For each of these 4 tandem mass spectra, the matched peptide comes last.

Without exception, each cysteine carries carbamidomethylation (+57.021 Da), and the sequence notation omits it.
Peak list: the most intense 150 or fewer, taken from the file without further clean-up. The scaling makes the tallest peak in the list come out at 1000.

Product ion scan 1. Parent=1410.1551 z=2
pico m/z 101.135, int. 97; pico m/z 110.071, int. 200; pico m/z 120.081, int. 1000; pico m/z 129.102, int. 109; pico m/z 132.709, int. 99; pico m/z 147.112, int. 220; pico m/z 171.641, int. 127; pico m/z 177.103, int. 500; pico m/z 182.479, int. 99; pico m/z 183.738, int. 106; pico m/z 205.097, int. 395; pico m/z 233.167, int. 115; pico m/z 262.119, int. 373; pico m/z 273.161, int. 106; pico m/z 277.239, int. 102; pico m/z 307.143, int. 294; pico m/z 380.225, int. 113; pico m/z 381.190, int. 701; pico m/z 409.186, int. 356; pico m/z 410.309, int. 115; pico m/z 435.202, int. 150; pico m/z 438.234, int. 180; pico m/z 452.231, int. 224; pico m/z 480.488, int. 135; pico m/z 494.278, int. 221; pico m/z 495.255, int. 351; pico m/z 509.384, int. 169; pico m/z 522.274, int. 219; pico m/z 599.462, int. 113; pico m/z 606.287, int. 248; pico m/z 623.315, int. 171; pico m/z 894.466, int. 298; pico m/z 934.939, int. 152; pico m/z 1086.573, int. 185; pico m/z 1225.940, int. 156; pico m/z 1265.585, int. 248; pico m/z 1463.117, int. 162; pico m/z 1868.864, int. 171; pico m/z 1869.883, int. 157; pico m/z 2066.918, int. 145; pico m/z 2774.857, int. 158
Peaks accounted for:
- 147.112: y1 +K
- 438.234: y4 +SGF
- 495.255: y5 +G
- 623.315: y6 +Q
- 894.466: y9 +SAI
- 934.939: y18²⁺
- 205.097: b2 +GF
- 262.119: b3 +G
- 409.186: b4 +F
- 522.274: b5 +I
- 129.102: y1-H2O
- 606.287: y6-NH3
- 177.103: a2
- 381.190: a4
- 494.278: a5
- 110.071: Imm-H
- 120.081: Imm-F
Putative peptide: GFGFIAQDNGGQDVFAHYSAIQGSGFK isolated at M+1
Probability: 0.90
Formula: C128H180N34O39 | Calculated monoisotopic mass: 2817.3147 Da | Cleavages seen: 10 of 26 | Order not fixed by the main ion series: G1-F2, A6-N9, G10-Y18, S19-I21, S24-F26

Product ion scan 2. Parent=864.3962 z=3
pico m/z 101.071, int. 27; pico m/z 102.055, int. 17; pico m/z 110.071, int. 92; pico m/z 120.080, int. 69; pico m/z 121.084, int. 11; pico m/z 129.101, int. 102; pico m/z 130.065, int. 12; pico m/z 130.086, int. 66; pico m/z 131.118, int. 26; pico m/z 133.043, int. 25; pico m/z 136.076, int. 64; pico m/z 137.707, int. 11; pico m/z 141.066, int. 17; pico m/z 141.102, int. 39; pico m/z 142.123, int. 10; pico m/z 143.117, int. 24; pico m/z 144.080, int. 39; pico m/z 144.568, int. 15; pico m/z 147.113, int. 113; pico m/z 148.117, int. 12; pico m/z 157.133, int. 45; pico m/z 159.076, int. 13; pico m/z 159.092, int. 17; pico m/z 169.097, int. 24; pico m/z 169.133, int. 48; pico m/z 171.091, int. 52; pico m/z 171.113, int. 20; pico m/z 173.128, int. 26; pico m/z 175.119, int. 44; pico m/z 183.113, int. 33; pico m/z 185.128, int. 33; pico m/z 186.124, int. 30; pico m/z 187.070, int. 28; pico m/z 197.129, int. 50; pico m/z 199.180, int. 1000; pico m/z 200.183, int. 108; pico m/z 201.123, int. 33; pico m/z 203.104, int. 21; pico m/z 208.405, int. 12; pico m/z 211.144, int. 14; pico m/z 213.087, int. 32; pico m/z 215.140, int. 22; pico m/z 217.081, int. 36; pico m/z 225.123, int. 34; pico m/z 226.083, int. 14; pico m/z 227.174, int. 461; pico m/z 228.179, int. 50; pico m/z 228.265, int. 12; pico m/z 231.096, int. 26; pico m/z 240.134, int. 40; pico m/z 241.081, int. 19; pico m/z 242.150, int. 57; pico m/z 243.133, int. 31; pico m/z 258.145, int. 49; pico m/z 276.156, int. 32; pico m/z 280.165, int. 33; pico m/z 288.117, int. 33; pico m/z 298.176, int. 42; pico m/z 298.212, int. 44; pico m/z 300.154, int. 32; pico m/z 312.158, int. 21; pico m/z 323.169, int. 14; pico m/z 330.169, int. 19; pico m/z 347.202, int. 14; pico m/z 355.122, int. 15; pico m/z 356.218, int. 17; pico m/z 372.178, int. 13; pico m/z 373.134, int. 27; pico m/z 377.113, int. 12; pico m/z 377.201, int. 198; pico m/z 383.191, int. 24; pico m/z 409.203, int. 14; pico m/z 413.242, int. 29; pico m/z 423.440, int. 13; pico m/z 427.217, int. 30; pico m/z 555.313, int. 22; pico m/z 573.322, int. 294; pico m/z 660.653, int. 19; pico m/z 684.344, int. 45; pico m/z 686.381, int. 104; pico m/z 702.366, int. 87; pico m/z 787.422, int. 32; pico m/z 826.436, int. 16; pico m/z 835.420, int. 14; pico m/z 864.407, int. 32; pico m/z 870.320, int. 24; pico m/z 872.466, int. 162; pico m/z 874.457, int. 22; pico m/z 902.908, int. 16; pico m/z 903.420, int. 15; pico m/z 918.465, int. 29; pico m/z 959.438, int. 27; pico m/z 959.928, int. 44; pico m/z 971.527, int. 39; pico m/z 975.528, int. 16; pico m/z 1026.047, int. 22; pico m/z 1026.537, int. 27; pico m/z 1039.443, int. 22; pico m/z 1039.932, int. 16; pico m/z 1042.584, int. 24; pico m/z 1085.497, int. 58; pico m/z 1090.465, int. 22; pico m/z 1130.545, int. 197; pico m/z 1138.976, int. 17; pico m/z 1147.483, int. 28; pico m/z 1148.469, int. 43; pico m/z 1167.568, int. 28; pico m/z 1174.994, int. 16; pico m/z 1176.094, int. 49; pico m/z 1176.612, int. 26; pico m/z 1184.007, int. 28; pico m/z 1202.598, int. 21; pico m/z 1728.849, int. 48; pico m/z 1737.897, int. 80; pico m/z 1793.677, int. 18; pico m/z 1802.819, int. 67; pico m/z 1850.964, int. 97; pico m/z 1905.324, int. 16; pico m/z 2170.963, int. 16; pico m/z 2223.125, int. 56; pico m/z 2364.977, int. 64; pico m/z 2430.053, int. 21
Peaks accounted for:
- 147.113: y1 +K
- 276.156: y2 +E
- 377.201: y3 +T
- 573.322: y5 +PV
- 702.366: y6 +E
- 872.466: y8 +GI
- 971.527: y9 +V
- 1042.584: y10 +A
- 1202.598: y11 +C
- 1802.819: y16
- 959.438: y17²⁺ +D
- 1039.443: y18²⁺ +C
- 1147.483: y20²⁺ +DT
- 2364.977: y21 +A
- 227.174: b2 +LL
- 298.212: b3 +A
- 413.242: b4 +D
- 129.101: y1-H2O
- 130.086: y1-NH3
- 258.145: y2-H2O
- 130.065: y2-NH3²⁺
- 555.313: y5-H2O
- 684.344: y6-H2O
- 1138.976: y20-NH3²⁺
- 199.180: a2
- 143.117: int AV-CO
- 157.133: int LA-CO
- 159.076: int AD-CO
- 169.133: int PV-CO
- 171.113: int AV
- 173.128: int VT-CO
- 183.113: int VT-H2O
- 185.128: int LA
- 187.070: int AD
- 197.129: int PV
- 201.123: int VT
- 203.104: int TE-CO
- 213.087: int TE-H2O
- 215.140: int IE-CO
- 217.081: int DT
- 225.123: int IE-H2O
- 231.096: int TE
- 243.133: int IE
- 280.165: int PVT-H2O
- 288.117: int ADT
- 298.176: int PVT
- 300.154: int LAD
- 377.113: int DTC
- 427.217: int EPVT
- 102.055: Imm-E
- 110.071: Imm-H
- 120.080: Imm-F
- 133.043: Imm-C(cam)
- 121.084: Imm-F+i
- 148.117: y1+i
- 200.183: a2+i
- 228.179: b2+i
Putative peptide: LLADTCDSFNDHCAVGIEPVTEK
Probability: 0.99
Formula: C109H171N29O40S2 | Calculated monoisotopic mass: 2590.1680 Da | Cleavages seen: 15 of 22 | Order not fixed by the main ion series: S8-H12, G16-I17, P19-V20

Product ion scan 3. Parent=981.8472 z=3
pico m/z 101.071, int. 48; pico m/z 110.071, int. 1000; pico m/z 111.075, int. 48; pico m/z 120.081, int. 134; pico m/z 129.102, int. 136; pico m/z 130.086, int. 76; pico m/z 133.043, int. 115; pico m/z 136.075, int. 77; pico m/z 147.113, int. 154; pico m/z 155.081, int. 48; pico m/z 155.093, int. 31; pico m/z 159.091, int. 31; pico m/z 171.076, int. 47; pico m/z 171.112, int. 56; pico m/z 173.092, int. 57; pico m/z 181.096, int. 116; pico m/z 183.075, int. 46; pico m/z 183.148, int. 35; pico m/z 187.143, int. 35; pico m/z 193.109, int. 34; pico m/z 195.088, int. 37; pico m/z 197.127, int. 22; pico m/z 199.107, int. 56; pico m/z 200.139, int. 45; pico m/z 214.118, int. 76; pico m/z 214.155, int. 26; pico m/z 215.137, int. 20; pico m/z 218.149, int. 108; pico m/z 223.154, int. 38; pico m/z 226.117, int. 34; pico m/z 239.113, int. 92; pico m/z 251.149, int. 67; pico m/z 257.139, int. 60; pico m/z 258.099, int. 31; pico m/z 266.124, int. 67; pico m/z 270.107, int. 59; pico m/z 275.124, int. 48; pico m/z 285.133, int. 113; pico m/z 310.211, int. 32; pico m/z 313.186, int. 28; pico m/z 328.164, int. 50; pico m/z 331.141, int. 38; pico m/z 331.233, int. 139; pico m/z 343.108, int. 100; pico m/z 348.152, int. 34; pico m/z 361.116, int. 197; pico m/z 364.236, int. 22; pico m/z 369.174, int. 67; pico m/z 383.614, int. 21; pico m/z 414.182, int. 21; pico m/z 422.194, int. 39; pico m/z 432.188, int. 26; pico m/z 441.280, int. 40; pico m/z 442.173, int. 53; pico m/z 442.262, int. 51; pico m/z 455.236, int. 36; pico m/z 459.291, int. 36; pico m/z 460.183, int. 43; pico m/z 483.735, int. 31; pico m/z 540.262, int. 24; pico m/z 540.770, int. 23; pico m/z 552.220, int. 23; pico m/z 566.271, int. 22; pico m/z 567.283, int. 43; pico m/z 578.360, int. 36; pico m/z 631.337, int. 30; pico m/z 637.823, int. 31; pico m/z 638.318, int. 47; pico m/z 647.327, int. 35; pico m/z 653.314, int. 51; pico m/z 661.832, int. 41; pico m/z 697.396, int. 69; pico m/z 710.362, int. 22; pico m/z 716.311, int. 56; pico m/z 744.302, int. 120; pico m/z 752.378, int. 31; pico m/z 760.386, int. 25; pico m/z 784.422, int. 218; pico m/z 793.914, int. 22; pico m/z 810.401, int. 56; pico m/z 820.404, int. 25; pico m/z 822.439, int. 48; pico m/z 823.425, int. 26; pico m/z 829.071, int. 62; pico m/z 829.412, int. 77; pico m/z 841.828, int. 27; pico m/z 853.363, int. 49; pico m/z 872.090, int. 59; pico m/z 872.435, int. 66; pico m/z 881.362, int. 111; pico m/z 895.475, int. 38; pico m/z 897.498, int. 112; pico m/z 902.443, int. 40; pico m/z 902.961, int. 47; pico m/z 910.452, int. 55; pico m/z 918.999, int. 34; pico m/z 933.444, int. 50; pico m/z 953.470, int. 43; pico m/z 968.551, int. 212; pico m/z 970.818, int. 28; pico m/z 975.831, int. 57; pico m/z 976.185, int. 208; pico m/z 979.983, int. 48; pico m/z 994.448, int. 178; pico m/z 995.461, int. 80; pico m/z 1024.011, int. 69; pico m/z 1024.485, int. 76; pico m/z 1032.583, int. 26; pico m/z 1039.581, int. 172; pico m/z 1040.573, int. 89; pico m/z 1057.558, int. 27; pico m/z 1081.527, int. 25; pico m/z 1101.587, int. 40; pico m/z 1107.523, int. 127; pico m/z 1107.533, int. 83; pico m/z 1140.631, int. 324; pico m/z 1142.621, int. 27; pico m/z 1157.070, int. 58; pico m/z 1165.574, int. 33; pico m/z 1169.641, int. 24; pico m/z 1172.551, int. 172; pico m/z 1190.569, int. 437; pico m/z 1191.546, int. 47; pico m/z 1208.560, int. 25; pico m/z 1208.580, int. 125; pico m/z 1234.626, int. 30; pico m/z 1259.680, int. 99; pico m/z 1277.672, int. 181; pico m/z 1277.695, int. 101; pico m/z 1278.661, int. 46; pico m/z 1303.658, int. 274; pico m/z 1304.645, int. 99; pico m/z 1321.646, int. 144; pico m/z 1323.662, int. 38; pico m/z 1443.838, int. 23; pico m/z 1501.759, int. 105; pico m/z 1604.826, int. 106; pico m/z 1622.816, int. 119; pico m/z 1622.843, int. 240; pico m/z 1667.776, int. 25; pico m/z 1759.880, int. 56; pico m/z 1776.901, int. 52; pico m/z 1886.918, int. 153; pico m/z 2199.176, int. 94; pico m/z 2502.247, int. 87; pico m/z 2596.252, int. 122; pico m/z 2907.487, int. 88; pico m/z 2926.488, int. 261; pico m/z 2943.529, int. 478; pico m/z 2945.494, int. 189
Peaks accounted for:
- 147.113: y1 +K
- 218.149: y2 +A
- 331.233: y3 +L
- 459.291: y4 +Q
- 697.396: y6 +TH
- 784.422: y7 +S
- 897.498: y8 +L
- 968.551: y9 +A
- 1039.581: y10 +A
- 1140.631: y11 +T
- 1277.695: y12 +H
- 1622.843: y15 +PTF
- 918.999: y17²⁺ +TL
- 361.116: b3 +EAC
- 460.183: b4 +V
- 744.302: b6 +FH
- 881.362: b7 +H
- 994.448: b8 +L
- 1107.533: b9 +I
- 1208.580: b10 +T
- 1321.646: b11 +L
- 760.386: b13²⁺ +PT
- 902.443: b15²⁺ +FH
- 1024.011: b18²⁺ +TAA
- 129.102: y1-H2O
- 130.086: y1-NH3
- 200.139: y2-H2O
- 441.280: y4-H2O
- 442.262: y4-NH3
- 1259.680: y12-H2O
- 1604.826: y15-H2O
- 183.075: b2-H2O
- 343.108: b3-H2O
- 442.173: b4-H2O
- 432.188: b7-H2O²⁺
- 1190.569: b10-H2O
- 1303.658: b11-H2O
- 1501.759: b13-H2O
- 1886.918: b16-H2O
- 1165.574: b21-H2O²⁺
- 2596.252: b23-NH3
- 173.092: a2
- 716.311: a6
- 975.831: prec-H2O³⁺
- 976.185: prec-NH3³⁺
- 2943.529: prec
- 171.112: int PT-CO
- 181.096: int PT-H2O
- 187.143: int IT-CO
- 197.127: int IT-H2O
- 199.107: int PT
- 215.137: int IT
- 223.154: int HL-CO
- 239.113: int HT
- 251.149: int HL
- 257.139: int FH-CO
- 266.124: int HQ
- 275.124: int HH
- 285.133: int FH
- 313.186: int QLA
- 331.141: int ACV
- 101.071: Imm-Q
- 110.071: Imm-H
- 120.081: Imm-F
- 133.043: Imm-C(cam)
- 111.075: Imm-H+i
Putative peptide: EACVFHHLITLPTFHTAALSTHQLAK
Probability: 0.99
Formula: C134H207N37O36S | Calculated monoisotopic mass: 2942.5225 Da | Cleavages seen: 20 of 25 | Order not fixed by the main ion series: E1-C3, F5-H6, P12-T13, T21-H22

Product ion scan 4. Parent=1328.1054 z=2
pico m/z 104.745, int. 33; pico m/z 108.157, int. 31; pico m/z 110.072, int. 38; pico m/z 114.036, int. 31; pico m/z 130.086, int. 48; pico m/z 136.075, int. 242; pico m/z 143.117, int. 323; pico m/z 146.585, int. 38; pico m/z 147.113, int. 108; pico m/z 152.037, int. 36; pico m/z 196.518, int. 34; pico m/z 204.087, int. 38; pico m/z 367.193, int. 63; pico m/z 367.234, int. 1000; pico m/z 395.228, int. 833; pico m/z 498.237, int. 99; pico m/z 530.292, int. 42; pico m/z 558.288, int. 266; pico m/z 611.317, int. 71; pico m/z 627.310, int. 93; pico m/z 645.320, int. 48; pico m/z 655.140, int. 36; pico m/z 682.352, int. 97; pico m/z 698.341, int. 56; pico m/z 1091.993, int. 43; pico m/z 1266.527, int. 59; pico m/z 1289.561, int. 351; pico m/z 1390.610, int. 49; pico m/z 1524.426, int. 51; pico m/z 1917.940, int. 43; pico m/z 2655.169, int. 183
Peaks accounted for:
- 147.113: y1 +K
- 367.193: y3 +GY
- 498.237: y4 +M
- 611.317: y5 +L
- 682.352: y6 +A
- 1289.561: y11
- 1390.610: y12 +T
- 395.228: b4
- 558.288: b5 +Y
- 645.320: b6 +S
- 130.086: y1-NH3
- 627.310: b6-H2O
- 698.341: b7-H2O
- 367.234: a4
- 530.292: a5
- 2655.169: prec
- 110.072: Imm-H
- 136.075: Imm-Y
Putative peptide: (pyro)-QLGIYSASGQNYTPEDHEALMGYK
Probability: 0.90
Formula: C117H171N29O40S | Calculated monoisotopic mass: 2654.1959 Da | Cleavages seen: 10 of 23 | Order not fixed by the main ion series: Q1-I4, A7-Y12, P14-E18, G22-Y23

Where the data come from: Protein cleavage by trypsin. The instrument was Q Exactive. Processing: isotope clusters collapsed and converted to charge 1; other peaks left as measured.